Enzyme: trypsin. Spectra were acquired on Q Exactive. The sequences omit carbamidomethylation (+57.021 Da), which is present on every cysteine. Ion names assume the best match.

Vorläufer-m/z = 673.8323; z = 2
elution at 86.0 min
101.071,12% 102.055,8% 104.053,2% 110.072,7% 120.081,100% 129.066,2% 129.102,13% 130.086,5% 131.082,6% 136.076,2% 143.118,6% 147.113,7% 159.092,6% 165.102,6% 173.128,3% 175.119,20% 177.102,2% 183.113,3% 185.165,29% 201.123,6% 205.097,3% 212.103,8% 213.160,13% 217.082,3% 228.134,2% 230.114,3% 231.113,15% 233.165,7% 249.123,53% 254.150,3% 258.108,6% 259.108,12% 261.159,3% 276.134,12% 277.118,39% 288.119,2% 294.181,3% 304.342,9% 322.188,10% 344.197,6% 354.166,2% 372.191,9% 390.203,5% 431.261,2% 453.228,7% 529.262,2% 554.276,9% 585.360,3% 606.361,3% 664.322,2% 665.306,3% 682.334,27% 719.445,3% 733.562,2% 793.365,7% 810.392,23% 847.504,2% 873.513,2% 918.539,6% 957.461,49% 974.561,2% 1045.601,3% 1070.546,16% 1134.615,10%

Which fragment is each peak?
y1 +R (175.119), y2 +F (322.188), y3 +M (453.228), y4 +T (554.276), y5 +Q (682.334), y6 +Q (810.392), y7 +F (957.461), y8 +I (1070.546), b2 +EF (277.118), b3 +I (390.203), y5-H2O (664.322), y6-NH3 (793.365), b2-H2O (259.108), b3-H2O (372.191), a1 (102.055), a2 (249.123), int. QT-H2O (212.103), int. QT (230.114), int. FI-CO (233.165), int. FI (261.159), int. FQ (276.134), Imm-Q (101.071), Imm-M (104.053), Imm-F (120.081)

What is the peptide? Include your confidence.
  EFIFQQTMFR - 0.99
Probable second peptide in the scan: VLSEAQILQAFK (2+), giving y1 (147.113), b2 (213.160), y2 (294.181), y5 (606.361), y6 (719.445), y7 (847.504), y8 (918.539), y10 (1134.615)